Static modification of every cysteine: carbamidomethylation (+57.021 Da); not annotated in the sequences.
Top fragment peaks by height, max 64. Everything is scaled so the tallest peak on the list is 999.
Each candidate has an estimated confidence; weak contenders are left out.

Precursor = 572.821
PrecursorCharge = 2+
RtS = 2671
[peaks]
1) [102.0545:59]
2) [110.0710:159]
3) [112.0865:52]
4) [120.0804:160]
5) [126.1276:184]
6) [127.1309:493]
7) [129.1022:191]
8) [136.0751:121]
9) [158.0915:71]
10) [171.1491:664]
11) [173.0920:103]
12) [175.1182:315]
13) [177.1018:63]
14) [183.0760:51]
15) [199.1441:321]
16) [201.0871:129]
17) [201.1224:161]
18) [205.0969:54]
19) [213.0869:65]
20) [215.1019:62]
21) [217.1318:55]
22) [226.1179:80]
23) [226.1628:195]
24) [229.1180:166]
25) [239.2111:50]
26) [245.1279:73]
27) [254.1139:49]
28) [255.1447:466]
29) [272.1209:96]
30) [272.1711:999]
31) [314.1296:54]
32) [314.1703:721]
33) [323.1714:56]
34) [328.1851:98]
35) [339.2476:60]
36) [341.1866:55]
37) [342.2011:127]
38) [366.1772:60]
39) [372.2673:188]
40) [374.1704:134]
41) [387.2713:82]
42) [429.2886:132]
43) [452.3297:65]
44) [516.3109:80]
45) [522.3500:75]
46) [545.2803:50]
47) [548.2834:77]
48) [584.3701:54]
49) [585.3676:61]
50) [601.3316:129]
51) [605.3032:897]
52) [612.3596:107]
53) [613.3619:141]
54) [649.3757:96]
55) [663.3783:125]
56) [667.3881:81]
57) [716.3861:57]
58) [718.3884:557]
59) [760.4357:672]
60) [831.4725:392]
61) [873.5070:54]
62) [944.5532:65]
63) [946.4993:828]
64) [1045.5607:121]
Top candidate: VVDLLGFEPR
Assignment confidence: very strong
Next best: nothing close
Modified residues: none
Explained intensity: 62%
Bond coverage: 8 of 9
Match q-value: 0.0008
Protein: Glycosyltransferase family 4 protein (KCV87_20190, A0AA45L2Y1)
Taxon: Actinosynnema pretiosum
Observed mass: 1143.627 Da
Order taken from the database: F7-E8
What each peak is: y2+ = 272.17, y5+ = 605.30, y8+ = 946.50, b3+ = 314.17, a2+ = 171.15, y6+ = 718.39, y2-NH3+ = 255.14, y7+ = 831.47, b2+ = 199.14, y1+ = 175.12, internal DL = 229.12, internal DL-CO = 201.12, imm. F = 120.08, internal FEP = 374.17, internal DLL = 342.20, y9+ = 1045.56, internal VDL = 328.19, y4+ = 548.28, y1-NH3+ = 158.09, internal GF-CO = 177.10, internal VD = 215.10, imm. E = 102.05, internal GF = 205.10, imm. R-NH3 = 112.09

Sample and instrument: This sample is of Actinosynnema pretiosum origin. The sample: strain: ATCC 31280; material: mycelium cell lysate; genotype: wild type; extract: photoaffinity probe pull-down, streptavidin enrichment; tmt mix: dead-YNE control probe (126) and QG-YNE AP-3 probe (127). Digestion enzyme: trypsin. These are HCD spectra acquired on Orbitrap Fusion Lumos.